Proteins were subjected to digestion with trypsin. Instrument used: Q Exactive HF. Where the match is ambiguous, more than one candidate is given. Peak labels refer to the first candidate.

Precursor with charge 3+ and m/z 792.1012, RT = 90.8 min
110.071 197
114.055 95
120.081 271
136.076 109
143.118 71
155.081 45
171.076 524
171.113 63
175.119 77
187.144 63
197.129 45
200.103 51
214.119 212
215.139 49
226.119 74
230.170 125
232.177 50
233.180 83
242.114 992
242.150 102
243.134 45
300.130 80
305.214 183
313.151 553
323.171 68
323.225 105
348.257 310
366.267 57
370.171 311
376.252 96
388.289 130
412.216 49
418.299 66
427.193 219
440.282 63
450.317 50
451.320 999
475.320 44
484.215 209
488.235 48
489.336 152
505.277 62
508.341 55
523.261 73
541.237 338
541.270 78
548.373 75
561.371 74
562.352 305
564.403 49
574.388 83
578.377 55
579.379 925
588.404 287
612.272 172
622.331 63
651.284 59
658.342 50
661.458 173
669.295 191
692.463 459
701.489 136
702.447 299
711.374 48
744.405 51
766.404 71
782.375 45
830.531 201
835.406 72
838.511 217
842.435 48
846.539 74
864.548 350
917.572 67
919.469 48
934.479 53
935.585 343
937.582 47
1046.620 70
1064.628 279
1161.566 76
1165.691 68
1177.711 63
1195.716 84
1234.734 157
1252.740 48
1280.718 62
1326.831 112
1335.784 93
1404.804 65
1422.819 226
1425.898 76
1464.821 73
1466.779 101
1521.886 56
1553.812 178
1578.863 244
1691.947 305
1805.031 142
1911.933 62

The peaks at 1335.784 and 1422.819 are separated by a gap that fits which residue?
Gap of 87.035 observed, consistent with residue mass 87.032 for serine (S).

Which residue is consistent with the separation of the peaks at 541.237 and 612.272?
Spacing 71.035 -> alanine (A), residue mass 71.037.

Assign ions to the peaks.
451.320 is y1 +K[TMTpro], 579.379 is y2 +Q, 692.463 is y3 +L, 864.548 is y5 +AT, 935.585 is y6 +A, 1064.628 is y7 +E, 1177.711 is y8 +L, 1234.734 is y9 +G, 1335.784 is y10 +T, 1422.819 is y11 +S, 1521.886 is y12 +V, 114.055 is b1 +[Acetyl]-A, 171.076 is b2 +G, 242.114 is b3 +A, 313.151 is b4 +A, 370.171 is b5 +G, 427.193 is b6 +G, 484.215 is b7 +G, 541.237 is b8 +G, 612.272 is b9 +A, 669.295 is b10 +G, 782.375 is b11 +L, 561.371 is y2-H2O, 562.352 is y2-NH3, 846.539 is y5-H2O, 917.572 is y6-H2O, 1046.620 is y7-H2O, 1404.804 is y11-H2O, 651.284 is b10-H2O, 835.406 is b12-H2O, 934.479 is b13-H2O, 214.119 is a3, 143.118 is int(GL-CO), 171.113 is int(GL), 187.144 is int(TL-CO), 197.129 is int(TL-H2O), 200.103 is int(GAA), 215.139 is int(TL), 242.150 is int(LQ), 243.134 is int(LE), 305.214 is cleaved tag

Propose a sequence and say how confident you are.
1. [Acetyl]-AGAAGGGGAGLAVSTGLEAATLQK[TMTpro] (99%)

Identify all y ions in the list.
y1, y2, y3, y5, y6, y7, y8, y9, y10, y11 and y12.

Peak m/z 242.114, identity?
That peak, m/z 242.114, is b3: the first 3 residues (AGA), charge 1+.

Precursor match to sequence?
With a calculated m/z of 792.1014, the error comes to -0.3 ppm.

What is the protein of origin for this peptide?
Mitotic spindle organizing protein 2B (Mzt2b, A0ABK0M5Y9), residues 2 to 25.